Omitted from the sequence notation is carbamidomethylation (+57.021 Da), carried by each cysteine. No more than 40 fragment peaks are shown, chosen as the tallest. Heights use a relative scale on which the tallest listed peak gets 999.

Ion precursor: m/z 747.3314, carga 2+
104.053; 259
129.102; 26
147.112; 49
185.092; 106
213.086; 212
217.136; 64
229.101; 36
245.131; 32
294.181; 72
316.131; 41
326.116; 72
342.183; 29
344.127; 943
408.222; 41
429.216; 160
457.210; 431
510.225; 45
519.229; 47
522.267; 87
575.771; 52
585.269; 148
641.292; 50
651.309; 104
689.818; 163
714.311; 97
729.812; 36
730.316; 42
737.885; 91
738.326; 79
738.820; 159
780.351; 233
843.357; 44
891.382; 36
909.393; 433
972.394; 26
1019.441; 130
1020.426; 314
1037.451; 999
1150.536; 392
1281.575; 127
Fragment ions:
104.053,immonium M
129.102,y1-H2O
147.112,y1
185.092,a2
213.086,b2
217.136,internal-MI-CO
229.101,internal-PM
245.131,internal-MI
294.181,y2
316.131,a3
326.116,b3-H2O
342.183,internal-PMI
344.127,b3
408.222,y3
429.216,a4
457.210,b4
510.225,y8-H2O++
519.229,y8++
522.267,y4
575.771,y9++
585.269,b5
641.292,y10++
651.309,y5
689.818,y11++
714.311,b6
738.326,parent-H2O++
738.820,parent-NH3++
780.351,y6
843.357,b7
891.382,y7-H2O
909.393,y7
972.394,b8
1019.441,y8-H2O
1020.426,y8-NH3
1037.451,y8
1150.536,y9
1281.575,y10
Interpretation: DPMIQEEENNFK
How sure: 99%
Also possible: none
Modifications: none
Molecular formula: C63H96N16O24S
Calculated monoisotopic mass: 1492.6504 Da
Explained intensity: 97%
Neutral mass: 1492.648 Da
Residues the ladder does not order: none

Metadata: Recorded for this sample: run type: standard. The technique used to fragment the peptides was HCD. The sample consists of synthetic peptides.